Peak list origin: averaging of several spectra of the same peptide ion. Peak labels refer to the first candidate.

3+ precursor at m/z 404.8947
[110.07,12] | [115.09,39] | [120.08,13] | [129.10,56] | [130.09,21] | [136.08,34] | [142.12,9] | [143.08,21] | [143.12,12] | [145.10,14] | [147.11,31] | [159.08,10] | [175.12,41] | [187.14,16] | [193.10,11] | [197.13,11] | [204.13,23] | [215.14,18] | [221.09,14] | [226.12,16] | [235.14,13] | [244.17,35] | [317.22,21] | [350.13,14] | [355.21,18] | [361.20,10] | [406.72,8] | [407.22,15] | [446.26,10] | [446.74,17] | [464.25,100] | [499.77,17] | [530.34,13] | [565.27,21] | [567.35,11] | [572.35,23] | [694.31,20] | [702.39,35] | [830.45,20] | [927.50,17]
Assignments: 175.12 y1; 530.34 y4; 702.39 y6; 830.45 y7; 927.50 y8; 464.25 y8(2+); 499.77 y9(2+); 215.14 b2; 406.72 y7-H2O(2+); 407.22 y7-NH3(2+); 197.13 b2-H2O; 187.14 a2
First choice: ITAPQGDKLNR (near certain)
Mods: none | Formula: C51H89N17O17 | Calculated monoisotopic mass: 1211.6622 Da | Intensity explained: 36% | Bonds covered: 6 of 10 | Order not fixed by the main ion series: I1-T2, G6-D7, K8-N10

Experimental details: Organism(s): Escherichia coli. Which fragmentation method? HCD.